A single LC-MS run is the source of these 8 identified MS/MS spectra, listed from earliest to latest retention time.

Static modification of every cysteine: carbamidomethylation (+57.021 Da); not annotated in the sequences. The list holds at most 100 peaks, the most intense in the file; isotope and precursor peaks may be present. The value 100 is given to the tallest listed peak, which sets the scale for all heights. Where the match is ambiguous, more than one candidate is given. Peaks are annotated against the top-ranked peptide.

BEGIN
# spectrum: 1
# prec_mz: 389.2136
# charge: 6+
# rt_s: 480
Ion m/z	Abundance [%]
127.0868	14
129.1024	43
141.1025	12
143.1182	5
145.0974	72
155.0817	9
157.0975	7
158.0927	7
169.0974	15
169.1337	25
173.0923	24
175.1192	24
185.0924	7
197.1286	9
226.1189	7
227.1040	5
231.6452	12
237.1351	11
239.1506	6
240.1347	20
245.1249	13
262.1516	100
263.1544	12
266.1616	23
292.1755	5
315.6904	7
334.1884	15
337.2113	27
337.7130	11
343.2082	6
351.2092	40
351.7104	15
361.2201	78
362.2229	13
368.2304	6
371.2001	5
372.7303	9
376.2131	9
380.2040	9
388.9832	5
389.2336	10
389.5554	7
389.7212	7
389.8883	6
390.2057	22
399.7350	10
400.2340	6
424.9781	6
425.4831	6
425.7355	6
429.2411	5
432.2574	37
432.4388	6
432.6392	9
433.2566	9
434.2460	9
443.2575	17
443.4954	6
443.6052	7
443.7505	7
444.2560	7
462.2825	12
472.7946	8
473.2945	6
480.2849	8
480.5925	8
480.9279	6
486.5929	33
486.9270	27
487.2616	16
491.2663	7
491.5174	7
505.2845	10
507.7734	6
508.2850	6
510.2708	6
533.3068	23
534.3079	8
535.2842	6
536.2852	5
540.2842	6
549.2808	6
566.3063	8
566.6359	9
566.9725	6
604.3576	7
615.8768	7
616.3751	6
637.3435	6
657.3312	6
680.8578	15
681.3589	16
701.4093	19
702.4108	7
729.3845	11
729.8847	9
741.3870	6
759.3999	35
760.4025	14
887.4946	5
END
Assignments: 175.1192 y1 +R; 262.1516 y2 +S; 361.2201 y3 +V; 432.2574 y4 +A; 533.3068 y5 +T; 759.3999 y7 +PE; 380.2040 y7++; 887.4946 y8 +K; 637.3435 y11++ +EEK; 680.8578 y12++ +S; 729.3845 y13++ +P; 486.5929 y13+++; 510.2708 y14+++ +A; 566.3063 y16+++ +PA; 173.0923 b2 +TA; 158.0927 y1-NH3; 245.1249 y2-NH3; 343.2082 y3-H2O; 741.3870 y7-H2O; 371.2001 y7-H2O++; 155.0817 b2-H2O; 145.0974 a2; 141.1025 internal AP-CO; 157.0975 internal PS-CO; 169.0974 internal AP; 169.1337 internal PV-CO; 185.0924 internal PS; 197.1286 internal PV; 227.1040 internal PE; 237.1351 internal VH; 240.1347 internal PAA; 266.1616 internal HK; 334.1884 internal PVH; 368.2304 internal KPAA; 462.2825 internal PVHK; 263.1544 y2 13C; 362.2229 y3 13C; 433.2566 y4 13C; 486.9270 y13+++ 13C; 487.2616 y13+++ 13C2; 534.3079 y5 13C; 566.6359 y16+++ 13C; 566.9725 y16+++ 13C2; 681.3589 y12++ 13C; 729.8847 y13++ 13C; 760.4025 y7 13C
What it could be:
- TAPVHKPAAPSEEKKPETAVSR (firm, 99%)
Calculated monoisotopic mass: 2329.2390 Da
Protein match: Capping protein-inhibiting regulator of actin dynamics (Cracd, Q5PR69)
Residues whose order the peaks leave open: T1-A2, P3-K6, P7-A8, E12-K14, P16-E17

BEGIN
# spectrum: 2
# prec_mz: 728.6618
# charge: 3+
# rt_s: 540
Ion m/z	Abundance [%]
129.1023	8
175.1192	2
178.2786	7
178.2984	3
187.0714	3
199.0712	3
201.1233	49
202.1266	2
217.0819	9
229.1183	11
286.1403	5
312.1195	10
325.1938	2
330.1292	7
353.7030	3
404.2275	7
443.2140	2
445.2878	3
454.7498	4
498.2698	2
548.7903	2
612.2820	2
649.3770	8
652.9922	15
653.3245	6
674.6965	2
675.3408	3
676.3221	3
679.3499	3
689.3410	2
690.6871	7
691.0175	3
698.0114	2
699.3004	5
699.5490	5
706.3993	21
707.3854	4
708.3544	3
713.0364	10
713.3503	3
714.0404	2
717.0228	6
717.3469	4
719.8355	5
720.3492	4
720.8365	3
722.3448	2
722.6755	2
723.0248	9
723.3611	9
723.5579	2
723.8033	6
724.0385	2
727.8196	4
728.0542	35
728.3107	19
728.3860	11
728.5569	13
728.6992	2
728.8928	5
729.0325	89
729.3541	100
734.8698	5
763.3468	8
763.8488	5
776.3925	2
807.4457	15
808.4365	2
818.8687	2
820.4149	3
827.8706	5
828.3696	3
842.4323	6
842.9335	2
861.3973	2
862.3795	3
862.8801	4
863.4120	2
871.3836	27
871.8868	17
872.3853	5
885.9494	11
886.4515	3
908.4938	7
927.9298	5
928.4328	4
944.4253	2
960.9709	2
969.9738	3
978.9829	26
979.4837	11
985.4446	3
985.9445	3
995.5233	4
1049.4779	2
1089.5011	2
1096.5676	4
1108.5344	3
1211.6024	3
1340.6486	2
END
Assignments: 820.4149 y8; 1108.5344 y10 +CK; 612.2820 y11++ +D; 676.3221 y13++ +GA; 719.8355 y14++ +S; 763.3468 y15++ +S; 827.8706 y16++ +E; 871.3836 y17++ +S; 927.9298 y18++ +I; 985.4446 y19++ +D; 330.1292 b3 +[Acetyl]-ATD; 443.2140 b4 +I; 129.1023 y1-H2O; 201.1233 y2-NH3; 818.8687 y16-H2O++; 862.3795 y17-H2O++; 862.8801 y17-NH3++; 312.1195 b3-H2O; 202.1266 y2-NH3 13C; 763.8488 y15++ 13C; 828.3696 y16++ 13C; 871.8868 y17++ 13C; 872.3853 y17++ 13C2; 928.4328 y18++ 13C; 985.9445 y19++ 13C
What it could be:
- [Acetyl]-ATDISESSGADCKGDTKNSAK (firm, 99%)
Calculated monoisotopic mass: 2182.9648 Da
Protein match: Density-regulated protein (Denr, Q9CQJ6)
Residues whose order the peaks leave open: A1-T2, G9-A10, C12-K13, G14-K21

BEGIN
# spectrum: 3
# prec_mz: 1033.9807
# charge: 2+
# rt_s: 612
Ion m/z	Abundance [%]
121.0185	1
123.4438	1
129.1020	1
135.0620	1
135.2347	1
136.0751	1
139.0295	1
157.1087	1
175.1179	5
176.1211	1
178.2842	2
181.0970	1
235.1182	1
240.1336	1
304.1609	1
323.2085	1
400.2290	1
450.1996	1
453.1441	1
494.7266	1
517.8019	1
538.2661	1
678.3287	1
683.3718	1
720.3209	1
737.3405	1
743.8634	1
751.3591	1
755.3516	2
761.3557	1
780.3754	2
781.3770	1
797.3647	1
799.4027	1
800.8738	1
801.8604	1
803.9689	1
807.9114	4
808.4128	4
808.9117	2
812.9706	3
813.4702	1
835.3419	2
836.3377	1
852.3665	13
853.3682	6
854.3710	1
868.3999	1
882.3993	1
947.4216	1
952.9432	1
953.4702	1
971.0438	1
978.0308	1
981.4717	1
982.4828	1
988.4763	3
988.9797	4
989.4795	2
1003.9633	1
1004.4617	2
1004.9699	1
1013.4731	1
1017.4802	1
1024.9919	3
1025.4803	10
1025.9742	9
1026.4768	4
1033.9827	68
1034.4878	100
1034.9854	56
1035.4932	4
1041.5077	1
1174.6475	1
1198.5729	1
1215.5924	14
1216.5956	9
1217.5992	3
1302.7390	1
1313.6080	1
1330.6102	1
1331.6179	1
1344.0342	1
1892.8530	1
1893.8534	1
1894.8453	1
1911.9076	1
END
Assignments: 175.1179 y1 +R; 304.1609 y2 +E; 538.2661 y4 +AY; 797.3647 y6 +CV; 868.3999 y7 +A; 981.4717 y8 +L; 1215.5924 y10 +PH; 1330.6102 y11 +D; 743.8634 y12++ +R; 807.9114 y13++ +K; 453.1441 b3 +YCE; 737.3405 b5 +KR; 852.3665 b6 +D; 800.8738 b13++; 882.3993 b14++ +Y; 1892.8530 b15 +E; 157.1087 y1-H2O; 450.1996 y3-NH3; 1198.5729 y10-NH3; 1313.6080 y11-NH3; 799.4027 y13-NH3++; 720.3209 b5-NH3; 835.3419 b6-NH3; 1024.9919 precursor-H2O++; 1025.4803 precursor-NH3++; 1033.9827 precursor++; 235.1182 internal PH; 400.2290 internal KRD; 136.0751 Y immonium; 176.1211 y1 13C; 808.4128 y13++ 13C; 808.9117 y13++ 13C2; 836.3377 b6-NH3 13C; 853.3682 b6 13C; 854.3710 b6 13C2; 982.4828 y8 13C; 1025.9742 precursor-NH3++ 13C; 1026.4768 precursor-NH3++ 13C2; 1034.4878 precursor++ 13C; 1034.9854 precursor++ 13C2; 1035.4932 precursor++ 13C3; 1216.5956 y10 13C; 1217.5992 y10 13C2; 1331.6179 y11 13C; 1893.8534 b15 13C; 1894.8453 b15 13C2
What it could be:
- YCEKRDPHLACVAYER (firm, 99%)
Calculated monoisotopic mass: 2065.9462 Da
Residues whose order the peaks leave open: Y1-E3, P7-H8, C11-V12

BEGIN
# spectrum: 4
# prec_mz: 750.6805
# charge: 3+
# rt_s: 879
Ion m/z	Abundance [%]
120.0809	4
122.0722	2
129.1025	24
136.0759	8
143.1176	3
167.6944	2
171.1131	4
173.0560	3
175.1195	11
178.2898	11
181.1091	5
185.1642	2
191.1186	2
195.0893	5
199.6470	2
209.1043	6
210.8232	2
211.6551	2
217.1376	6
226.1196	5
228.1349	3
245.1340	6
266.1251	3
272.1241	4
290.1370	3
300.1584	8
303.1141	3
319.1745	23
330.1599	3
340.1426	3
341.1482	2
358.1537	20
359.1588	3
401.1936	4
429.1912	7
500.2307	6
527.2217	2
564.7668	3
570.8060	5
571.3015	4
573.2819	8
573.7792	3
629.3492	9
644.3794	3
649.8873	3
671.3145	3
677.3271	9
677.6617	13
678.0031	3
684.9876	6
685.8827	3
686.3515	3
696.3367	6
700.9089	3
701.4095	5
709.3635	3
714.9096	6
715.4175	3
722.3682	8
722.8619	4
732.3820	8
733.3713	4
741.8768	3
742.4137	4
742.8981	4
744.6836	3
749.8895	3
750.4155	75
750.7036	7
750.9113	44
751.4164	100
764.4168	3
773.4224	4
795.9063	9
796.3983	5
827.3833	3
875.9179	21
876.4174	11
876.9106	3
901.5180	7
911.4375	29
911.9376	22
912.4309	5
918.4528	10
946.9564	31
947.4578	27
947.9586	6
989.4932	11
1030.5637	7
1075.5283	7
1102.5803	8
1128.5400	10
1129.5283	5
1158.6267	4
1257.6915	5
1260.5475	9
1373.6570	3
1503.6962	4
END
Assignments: 175.1195 y1 +R; 319.1745 y3 +GS; 573.2819 y10++; 722.3682 y13++ +GLQ; 795.9063 y14++ +F; 875.9179 y15++ +C; 911.4375 y16++ +A; 946.9564 y17++ +A; 677.3271 y18+++ +H; 696.3367 y19+++ +G; 358.1537 b3 +YGH; 429.1912 b4 +A; 500.2307 b5 +A; 1128.5400 y10-NH3; 564.7668 y10-NH3++; 340.1426 b3-H2O; 330.1599 a3; 744.6836 precursor-H2O+++; 266.1251 internal GHA; 303.1141 internal AAC; 120.0809 F immonium; 136.0759 Y immonium; 359.1588 b3 13C; 573.7792 y10++ 13C; 677.6617 y18+++ 13C; 876.4174 y15++ 13C; 911.9376 y16++ 13C; 947.4578 y17++ 13C; 947.9586 y17++ 13C2
What it could be:
- YGHAACFGLQPGCLRQDGSR (good, 90%)
Calculated monoisotopic mass: 2249.0218 Da
Protein match: Thimet oligopeptidase (Thop1, Q8C1A5)
Residues whose order the peaks leave open: G8-Q10, P11-D17, G18-S19

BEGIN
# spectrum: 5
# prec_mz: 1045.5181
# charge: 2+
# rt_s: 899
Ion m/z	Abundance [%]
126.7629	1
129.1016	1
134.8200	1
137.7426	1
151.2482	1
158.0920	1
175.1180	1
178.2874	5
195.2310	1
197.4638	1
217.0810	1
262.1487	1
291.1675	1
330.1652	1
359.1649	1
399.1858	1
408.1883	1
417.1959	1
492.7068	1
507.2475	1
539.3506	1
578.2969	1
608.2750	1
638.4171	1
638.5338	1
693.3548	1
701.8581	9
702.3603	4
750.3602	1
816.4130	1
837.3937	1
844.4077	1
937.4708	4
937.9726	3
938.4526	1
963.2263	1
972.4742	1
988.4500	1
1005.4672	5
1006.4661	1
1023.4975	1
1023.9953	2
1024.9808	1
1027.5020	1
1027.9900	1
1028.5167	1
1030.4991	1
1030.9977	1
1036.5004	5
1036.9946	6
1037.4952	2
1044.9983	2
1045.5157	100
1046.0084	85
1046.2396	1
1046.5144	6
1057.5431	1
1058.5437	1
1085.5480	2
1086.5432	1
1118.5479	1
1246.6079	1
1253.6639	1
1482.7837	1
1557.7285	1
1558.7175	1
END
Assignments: 175.1180 y1 +R; 262.1487 y2 +S; 608.2750 y5 +TMN; 750.3602 y7 +AA; 837.3937 y8 +S; 1005.4672 y10 +PA; 1118.5479 y11 +I; 1246.6079 y12 +Q; 701.8581 y13++ +R; 937.4708 y18++; 217.0810 b2 +SE; 330.1652 b3 +I; 417.1959 b4 +S; 844.4077 b8; 972.4742 b9 +Q; 1085.5480 b10 +I; 1253.6639 b12 +PA; 158.0920 y1-NH3; 359.1649 y3-NH3; 988.4500 y10-NH3; 693.3548 y13-NH3++; 1557.7285 y15-NH3; 399.1858 b4-H2O; 816.4130 a8; 1036.5004 precursor-H2O++; 1045.5157 precursor++; 702.3603 y13++ 13C; 937.9726 y18++ 13C; 1006.4661 y10 13C; 1036.9946 precursor-H2O++ 13C; 1037.4952 precursor-H2O++ 13C2; 1046.0084 precursor++ 13C; 1046.5144 precursor++ 13C2; 1086.5432 b10 13C
What it could be:
- SEISVGDRQIPASAATMNSR (firm, 99%)
Calculated monoisotopic mass: 2089.0222 Da
Protein match: Spermatogenesis-associated protein 20 (Spata20, Q80YT5)
Residues whose order the peaks leave open: S1-E2, V5-D7, P11-A12, T16-N18

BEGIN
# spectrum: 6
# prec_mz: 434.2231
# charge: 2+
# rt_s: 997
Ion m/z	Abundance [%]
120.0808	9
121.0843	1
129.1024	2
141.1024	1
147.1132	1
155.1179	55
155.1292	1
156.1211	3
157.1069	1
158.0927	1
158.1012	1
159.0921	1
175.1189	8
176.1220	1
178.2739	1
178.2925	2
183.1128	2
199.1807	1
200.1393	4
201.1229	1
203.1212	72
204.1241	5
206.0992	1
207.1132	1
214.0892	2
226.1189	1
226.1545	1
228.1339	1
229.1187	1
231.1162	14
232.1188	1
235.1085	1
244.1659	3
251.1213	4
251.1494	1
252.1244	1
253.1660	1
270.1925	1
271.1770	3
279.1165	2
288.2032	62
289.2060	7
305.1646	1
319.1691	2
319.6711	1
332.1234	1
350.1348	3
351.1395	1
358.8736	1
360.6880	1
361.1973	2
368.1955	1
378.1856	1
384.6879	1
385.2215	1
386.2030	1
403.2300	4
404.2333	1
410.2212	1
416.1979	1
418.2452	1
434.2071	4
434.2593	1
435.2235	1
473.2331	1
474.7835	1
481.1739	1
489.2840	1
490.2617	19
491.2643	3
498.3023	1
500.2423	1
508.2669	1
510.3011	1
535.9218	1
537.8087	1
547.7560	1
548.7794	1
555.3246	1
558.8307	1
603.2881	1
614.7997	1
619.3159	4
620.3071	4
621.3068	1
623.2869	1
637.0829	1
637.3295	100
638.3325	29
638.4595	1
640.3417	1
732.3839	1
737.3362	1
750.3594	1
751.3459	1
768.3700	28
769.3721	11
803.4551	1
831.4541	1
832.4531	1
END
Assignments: 175.1189 y1 +R; 288.2032 y2 +L; 403.2300 y3 +D; 490.2617 y4 +S; 637.3295 y5 +F; 319.1691 y5++; 768.3700 y6 +M; 384.6879 y6++; 231.1162 b2 +VM; 378.1856 b3 +F; 157.1069 y1-H2O; 158.0927 y1-NH3; 270.1925 y2-H2O; 271.1770 y2-NH3; 385.2215 y3-H2O; 386.2030 y3-NH3; 473.2331 y4-NH3; 619.3159 y5-H2O; 620.3071 y5-NH3; 750.3594 y6-H2O; 751.3459 y6-NH3; 203.1212 a2; 201.1229 internal DL-CO; 207.1132 internal FS-CO; 229.1187 internal DL; 235.1085 internal FS; 251.1213 internal MF-CO; 279.1165 internal MF; 332.1234 internal FSD-H2O; 350.1348 internal FSD; 481.1739 internal MFSD; 120.0808 F immonium; 121.0843 F immonium 13C; 176.1220 y1 13C; 204.1241 a2 13C; 232.1188 b2 13C; 252.1244 internal MF-CO 13C; 289.2060 y2 13C; 319.6711 y5++ 13C; 351.1395 internal FSD 13C; 404.2333 y3 13C; 491.2643 y4 13C; 621.3068 y5-NH3 13C; 638.3325 y5 13C; 769.3721 y6 13C
What it could be:
- VMFSDLR (firm, 99%)
Calculated monoisotopic mass: 866.4320 Da
Protein match: Tudor domain-containing protein 1 (Tdrd1, Q99MV1)
Residues whose order the peaks leave open: none

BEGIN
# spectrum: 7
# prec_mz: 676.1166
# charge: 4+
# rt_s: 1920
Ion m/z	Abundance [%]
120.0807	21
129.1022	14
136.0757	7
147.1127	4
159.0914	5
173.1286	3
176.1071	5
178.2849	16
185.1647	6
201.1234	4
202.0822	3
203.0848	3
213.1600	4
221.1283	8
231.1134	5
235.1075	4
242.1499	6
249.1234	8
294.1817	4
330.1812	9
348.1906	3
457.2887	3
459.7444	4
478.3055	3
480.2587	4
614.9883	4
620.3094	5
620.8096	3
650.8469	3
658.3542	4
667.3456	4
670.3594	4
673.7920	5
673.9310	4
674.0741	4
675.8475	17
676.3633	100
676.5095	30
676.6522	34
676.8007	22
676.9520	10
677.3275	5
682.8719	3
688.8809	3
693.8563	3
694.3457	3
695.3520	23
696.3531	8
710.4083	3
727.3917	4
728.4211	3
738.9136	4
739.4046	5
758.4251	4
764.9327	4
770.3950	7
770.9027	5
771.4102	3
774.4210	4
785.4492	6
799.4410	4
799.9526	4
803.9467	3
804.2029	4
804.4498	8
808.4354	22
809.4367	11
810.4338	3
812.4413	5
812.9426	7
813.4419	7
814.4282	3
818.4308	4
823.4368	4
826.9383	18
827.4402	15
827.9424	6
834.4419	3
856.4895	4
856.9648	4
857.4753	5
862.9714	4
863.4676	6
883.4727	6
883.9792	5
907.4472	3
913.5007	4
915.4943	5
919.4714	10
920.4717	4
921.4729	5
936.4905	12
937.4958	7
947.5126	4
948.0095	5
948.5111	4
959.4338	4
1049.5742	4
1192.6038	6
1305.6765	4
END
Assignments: 147.1127 y1 +K; 294.1817 y2 +F; 480.2587 y3 +W; 695.3520 y5 +SQ; 808.4354 y6 +L; 936.4905 y7 +Q; 1049.5742 y8 +L; 249.1234 b2 +FT; 348.1906 b3 +V; 770.3950 b13++; 826.9383 b14++ +I; 883.4727 b15++ +L; 947.5126 b16++ +Q; 129.1022 y1-H2O; 919.4714 y7-NH3; 459.7444 y7-H2O++; 231.1134 b2-H2O; 330.1812 b3-H2O; 221.1283 a2; 120.0807 F immonium; 136.0757 Y immonium; 159.0914 W immonium; 696.3531 y5 13C; 770.9027 b13++ 13C; 771.4102 b13++ 13C2; 809.4367 y6 13C; 810.4338 y6 13C2; 827.4402 b14++ 13C; 827.9424 b14++ 13C2; 883.9792 b15++ 13C; 920.4717 y7-NH3 13C; 921.4729 y7-NH3 13C2; 937.4958 y7 13C; 948.0095 b16++ 13C; 948.5111 b16++ 13C2
What it could be:
- FTVLNYKDKFEPGILQLSQWFK (firm, 99%)
Calculated monoisotopic mass: 2700.4316 Da
Protein match: Prostaglandin reductase 2 (Ptgr2, Q8VDQ1)
Residues whose order the peaks leave open: F1-T2, L4-G13, S18-Q19

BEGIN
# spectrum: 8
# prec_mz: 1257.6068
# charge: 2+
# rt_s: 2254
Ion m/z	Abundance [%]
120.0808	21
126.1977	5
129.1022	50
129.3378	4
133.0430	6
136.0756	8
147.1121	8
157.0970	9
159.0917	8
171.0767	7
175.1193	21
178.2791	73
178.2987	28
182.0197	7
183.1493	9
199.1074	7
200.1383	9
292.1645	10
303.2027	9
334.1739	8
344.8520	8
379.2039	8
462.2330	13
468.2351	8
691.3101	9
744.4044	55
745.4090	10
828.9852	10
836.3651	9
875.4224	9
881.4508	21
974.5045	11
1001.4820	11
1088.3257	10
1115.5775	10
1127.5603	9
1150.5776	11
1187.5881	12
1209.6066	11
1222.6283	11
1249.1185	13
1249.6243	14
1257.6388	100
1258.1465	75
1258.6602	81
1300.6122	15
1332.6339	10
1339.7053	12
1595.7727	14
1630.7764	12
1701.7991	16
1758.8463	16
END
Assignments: 175.1193 y1 +R; 691.3101 y6; 875.4224 y8 +AL; 974.5045 y9 +V; 1701.7991 y15; 1758.8463 y16 +G; 462.2330 b5; 120.0808 F immonium; 133.0430 C(cam) immonium
What it could be:
- SFLGGFFGPICEIDVALNDGETR (good, 90%)
Calculated monoisotopic mass: 2513.1897 Da
Protein match: Vacuolar protein sorting-associated protein 26A (Vps26a, P40336)
Residues whose order the peaks leave open: S1-G5, P9-D14, A16-L17, N18-T22

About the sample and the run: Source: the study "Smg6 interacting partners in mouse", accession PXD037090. The material is from Mus musculus. Adult mouse testis lysate in nondenaturing buffer; IP with anti-SMG6, anti-SMG7 or rabbit IgG on Dynabeads Protein G; washed; nanoLC (C18, 30 min gradient) Orbitrap MS with HCD data-dependent acquisition. Experimental condition: material: chromatoid body from testis; genotype: control (Smg6 floxed, Ngn3-Cre negative); extract: DDX4 immunoprecipitation (chromatoid body isolation). The sample was digested using trypsin. Fragmentation was carried out by HCD, with LTQ Orbitrap Elite as the instrument.